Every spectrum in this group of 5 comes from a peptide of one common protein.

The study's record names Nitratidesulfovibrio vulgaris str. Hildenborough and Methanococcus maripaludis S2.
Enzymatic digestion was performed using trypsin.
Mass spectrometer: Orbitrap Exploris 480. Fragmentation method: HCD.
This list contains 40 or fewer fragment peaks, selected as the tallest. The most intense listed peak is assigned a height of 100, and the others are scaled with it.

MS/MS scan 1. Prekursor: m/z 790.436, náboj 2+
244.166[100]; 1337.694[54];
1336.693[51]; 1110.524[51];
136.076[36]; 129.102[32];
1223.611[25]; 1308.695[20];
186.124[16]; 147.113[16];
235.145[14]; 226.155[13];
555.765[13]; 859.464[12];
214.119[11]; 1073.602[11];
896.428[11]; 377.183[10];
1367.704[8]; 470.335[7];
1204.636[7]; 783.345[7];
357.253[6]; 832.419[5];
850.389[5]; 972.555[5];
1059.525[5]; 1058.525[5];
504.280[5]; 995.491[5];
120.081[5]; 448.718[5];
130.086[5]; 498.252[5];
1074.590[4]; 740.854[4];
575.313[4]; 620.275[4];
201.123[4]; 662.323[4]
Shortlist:
- YRGNEYLVDLLPK (prob. 0.90)
Annotation: 147.11: y(1)+, 244.17: y(2)+, 357.25: y(3)+, 470.34: y(4)+, 620.28: b(5)+, 783.35: b(6)+, 896.43: b(7)+, 448.72: b(7)++, 995.49: b(8)+, 498.25: b(8)++, 1110.52: b(9)+, 555.77: b(9)++, 1223.61: b(10)+, 1336.69: b(11)+, 129.10: y(1)-H2O+, 130.09: y(1)-NH3+, 226.16: y(2)-H2O+, 1308.70: a(11)+, 136.08: imm. Y, 1337.69: b(11)+ isotope
Probably mixed in: NVYMTLGNLAAATNK [z=2] - 214.12: b(2)+, 377.18: b(3)+, 504.28: y(5)+, 575.31: y(6)+, 859.46: y(9)+, 972.56: y(10)+, 1073.60: y(11)+, 1204.64: y(12)+, 1367.70: y(13)+

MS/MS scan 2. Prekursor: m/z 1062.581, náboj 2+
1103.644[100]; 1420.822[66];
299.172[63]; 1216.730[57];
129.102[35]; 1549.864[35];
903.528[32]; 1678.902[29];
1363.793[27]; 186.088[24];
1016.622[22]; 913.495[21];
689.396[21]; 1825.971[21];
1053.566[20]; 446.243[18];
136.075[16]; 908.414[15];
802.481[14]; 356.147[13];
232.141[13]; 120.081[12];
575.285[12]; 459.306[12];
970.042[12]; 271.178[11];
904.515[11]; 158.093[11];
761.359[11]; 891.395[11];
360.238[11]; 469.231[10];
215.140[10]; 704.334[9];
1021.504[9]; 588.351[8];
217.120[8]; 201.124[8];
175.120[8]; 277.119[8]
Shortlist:
- NALFEEGFISLTLTEVKGR (prob. 0.99)
Annotation: 175.12: y(1)+, 232.14: y(2)+, 360.24: y(3)+, 459.31: y(4)+, 588.35: y(5)+, 689.40: y(6)+, 802.48: y(7)+, 903.53: y(8)+, 1016.62: y(9)+, 1103.64: y(10)+, 1216.73: y(11)+, 1363.79: y(12)+, 1420.82: y(13)+, 1549.86: y(14)+, 1678.90: y(15)+, 1825.97: y(16)+, 913.50: y(16)++, 970.04: y(17)++, 186.09: b(2)+, 299.17: b(3)+, 446.24: b(4)+, 575.29: b(5)+, 704.33: b(6)+, 761.36: b(7)+, 908.41: b(8)+, 1021.50: b(9)+, 891.40: b(8)-NH3+, 158.09: a(2)+, 271.18: a(3)+, 1053.57: p-H2O++, 201.12: internal IS, 215.14: internal LT, 277.12: internal FE, 120.08: imm. F

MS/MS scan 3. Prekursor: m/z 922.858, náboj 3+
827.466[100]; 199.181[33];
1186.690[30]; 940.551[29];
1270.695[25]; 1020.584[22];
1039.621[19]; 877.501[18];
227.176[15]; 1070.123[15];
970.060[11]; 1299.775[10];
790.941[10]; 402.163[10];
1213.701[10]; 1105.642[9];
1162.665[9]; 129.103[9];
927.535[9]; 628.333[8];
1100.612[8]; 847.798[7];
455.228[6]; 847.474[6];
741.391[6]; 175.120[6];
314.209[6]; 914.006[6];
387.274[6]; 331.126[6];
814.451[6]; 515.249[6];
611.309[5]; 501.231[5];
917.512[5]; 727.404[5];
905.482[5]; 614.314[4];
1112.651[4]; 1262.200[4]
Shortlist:
- LISENAVTGKPGDGKIFVIPVEDVIR (prob. 0.99)
Annotation: 175.12: y(1)+, 387.27: y(3)+, 827.47: y(7)+, 940.55: y(8)+, 1039.62: y(9)+, 1186.69: y(10)+, 1299.78: y(11)+, 877.50: y(16)++, 970.06: y(18)++, 1020.58: y(19)++, 1070.12: y(20)++, 1105.64: y(21)++, 1162.67: y(22)++, 1270.70: y(24)++, 227.18: b(2)+, 314.21: b(3)+, 628.33: b(6)+, 727.40: b(7)+, 790.94: b(16)++, 914.01: b(18)++, 614.31: y(5)-NH3+, 611.31: b(6)-NH3+, 199.18: a(2)+, 331.13: internal SEN, 402.16: internal SENA, 455.23: internal PGDGK

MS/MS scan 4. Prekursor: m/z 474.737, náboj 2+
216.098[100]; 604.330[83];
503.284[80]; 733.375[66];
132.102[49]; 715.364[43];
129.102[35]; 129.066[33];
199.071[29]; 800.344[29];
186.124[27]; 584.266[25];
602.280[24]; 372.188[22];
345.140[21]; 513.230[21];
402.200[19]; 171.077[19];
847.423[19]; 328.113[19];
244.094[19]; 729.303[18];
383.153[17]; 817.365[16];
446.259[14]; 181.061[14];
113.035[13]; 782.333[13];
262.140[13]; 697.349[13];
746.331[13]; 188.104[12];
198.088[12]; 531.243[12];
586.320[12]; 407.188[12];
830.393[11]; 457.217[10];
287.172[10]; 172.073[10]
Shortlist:
- TNETGKDAI (prob. 0.99)
Annotation: 132.10: y(1)+, 446.26: y(4)+, 503.28: y(5)+, 604.33: y(6)+, 733.38: y(7)+, 847.42: y(8)+, 216.10: b(2)+, 345.14: b(3)+, 746.33: b(7)+, 817.37: b(8)+, 586.32: y(6)-H2O+, 715.36: y(7)-H2O+, 830.39: y(8)-NH3+, 198.09: b(2)-H2O+, 199.07: b(2)-NH3+, 328.11: b(3)-NH3+, 729.30: b(7)-NH3+, 800.34: b(8)-NH3+, 188.10: a(2)+, 186.12: internal GK, 244.09: internal NE, 287.17: internal TGK, 372.19: internal GKDA, 402.20: internal TGKD

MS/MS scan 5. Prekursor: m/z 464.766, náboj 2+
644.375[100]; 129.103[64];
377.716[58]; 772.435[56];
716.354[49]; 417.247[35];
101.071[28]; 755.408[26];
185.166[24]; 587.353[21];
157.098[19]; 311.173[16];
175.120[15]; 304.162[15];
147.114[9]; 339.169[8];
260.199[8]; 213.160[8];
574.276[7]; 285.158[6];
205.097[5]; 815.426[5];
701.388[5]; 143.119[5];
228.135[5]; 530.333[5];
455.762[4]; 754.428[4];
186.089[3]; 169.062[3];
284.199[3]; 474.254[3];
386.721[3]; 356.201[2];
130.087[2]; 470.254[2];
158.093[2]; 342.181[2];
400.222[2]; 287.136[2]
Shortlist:
- GVQGGIIER (prob. 0.99)
Annotation: 175.12: y(1)+, 304.16: y(2)+, 417.25: y(3)+, 530.33: y(4)+, 587.35: y(5)+, 644.38: y(6)+, 772.44: y(7)+, 386.72: y(7)++, 157.10: b(2)+, 285.16: b(3)+, 342.18: b(4)+, 158.09: y(1)-NH3+, 287.14: y(2)-NH3+, 400.22: y(3)-NH3+, 754.43: y(7)-H2O+, 755.41: y(7)-NH3+, 377.72: y(7)-H2O++, 129.10: a(2)+, 455.76: p-H2O++, 186.09: internal QG, 228.14: internal VQ, 284.20: internal GII, 101.07: imm. Q

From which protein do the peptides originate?
Nitrogen regulatory protein P-II (glnB, Q6M151, Methanococcus maripaludis).

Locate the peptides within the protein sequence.
NALFEEGFISLTLTEVKGR (18-36), GVQGGIIER (37-45), YRGNEYLVDLLPK (46-58), LISENAVTGKPGDGKIFVIPVEDVIR (76-101), TNETGKDAI (104-112).

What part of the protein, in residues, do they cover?
76 of 112 residues covered (68%).